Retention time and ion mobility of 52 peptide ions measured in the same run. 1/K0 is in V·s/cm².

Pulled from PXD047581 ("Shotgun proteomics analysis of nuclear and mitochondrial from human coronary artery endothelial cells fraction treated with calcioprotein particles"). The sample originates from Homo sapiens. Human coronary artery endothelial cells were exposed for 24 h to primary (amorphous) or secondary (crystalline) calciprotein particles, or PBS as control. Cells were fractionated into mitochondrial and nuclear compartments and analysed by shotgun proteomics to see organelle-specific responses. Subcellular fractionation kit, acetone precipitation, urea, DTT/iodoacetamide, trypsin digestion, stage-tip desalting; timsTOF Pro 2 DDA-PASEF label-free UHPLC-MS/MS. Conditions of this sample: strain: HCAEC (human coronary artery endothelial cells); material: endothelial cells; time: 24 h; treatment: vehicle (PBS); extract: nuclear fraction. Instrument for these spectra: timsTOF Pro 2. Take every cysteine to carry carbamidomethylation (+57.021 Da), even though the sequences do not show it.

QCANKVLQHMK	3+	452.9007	8.5	0.758
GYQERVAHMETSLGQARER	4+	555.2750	16.3	0.844
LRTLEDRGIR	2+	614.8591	10.2	0.933
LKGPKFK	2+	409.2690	8.0	0.798
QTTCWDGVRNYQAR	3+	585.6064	15.5	0.860
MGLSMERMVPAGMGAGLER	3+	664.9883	37.8	0.848
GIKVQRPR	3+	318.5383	7.8	0.676
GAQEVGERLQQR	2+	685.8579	9.7	0.975
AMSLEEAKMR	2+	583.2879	13.8	0.939
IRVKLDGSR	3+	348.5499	9.2	0.714
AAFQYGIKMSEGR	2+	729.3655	21.3	1.023
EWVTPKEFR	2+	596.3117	20.7	0.883
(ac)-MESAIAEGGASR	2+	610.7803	25.2	0.964
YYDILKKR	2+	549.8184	12.4	0.877
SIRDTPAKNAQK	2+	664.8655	7.3	0.949
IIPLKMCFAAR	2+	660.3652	31.4	0.981
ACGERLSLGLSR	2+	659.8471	18.4	0.952
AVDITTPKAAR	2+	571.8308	12.0	0.892
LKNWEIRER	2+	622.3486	10.8	0.924
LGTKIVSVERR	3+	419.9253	10.9	0.753
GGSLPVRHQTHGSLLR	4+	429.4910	10.2	0.770
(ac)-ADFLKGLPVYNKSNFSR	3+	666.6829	43.4	0.904
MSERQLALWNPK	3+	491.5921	25.0	0.778
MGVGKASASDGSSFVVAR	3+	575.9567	19.2	0.807
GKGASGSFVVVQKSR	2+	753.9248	9.7	1.061
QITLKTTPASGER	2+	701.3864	12.0	0.969
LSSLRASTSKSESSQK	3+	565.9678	7.7	0.876
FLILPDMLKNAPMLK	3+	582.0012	49.6	0.844
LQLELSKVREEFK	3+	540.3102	28.7	0.809
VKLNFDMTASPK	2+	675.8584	24.3	0.986
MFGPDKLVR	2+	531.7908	20.5	0.886
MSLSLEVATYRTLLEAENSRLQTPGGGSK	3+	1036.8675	45.3	1.201
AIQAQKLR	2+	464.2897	8.3	0.849
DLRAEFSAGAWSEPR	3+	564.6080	33.4	0.866
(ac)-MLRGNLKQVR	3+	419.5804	17.0	0.766
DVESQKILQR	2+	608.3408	13.4	0.931
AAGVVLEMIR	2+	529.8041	34.0	0.849
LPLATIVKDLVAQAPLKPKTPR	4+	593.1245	46.8	0.897
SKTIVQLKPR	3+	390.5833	9.9	0.723
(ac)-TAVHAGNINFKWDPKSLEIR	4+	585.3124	39.9	0.871
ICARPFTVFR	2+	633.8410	25.6	0.945
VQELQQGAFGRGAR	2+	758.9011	13.2	1.030
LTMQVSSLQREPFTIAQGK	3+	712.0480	35.5	0.882
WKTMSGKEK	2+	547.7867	7.4	0.863
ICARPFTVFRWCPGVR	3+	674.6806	34.9	0.942
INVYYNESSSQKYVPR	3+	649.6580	20.8	0.920
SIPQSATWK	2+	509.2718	15.5	0.807
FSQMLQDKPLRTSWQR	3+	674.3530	23.4	0.924
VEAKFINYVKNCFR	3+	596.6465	30.5	0.860
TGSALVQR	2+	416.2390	9.1	0.760
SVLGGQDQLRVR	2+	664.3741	17.6	1.012
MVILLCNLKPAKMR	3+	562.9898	31.2	0.822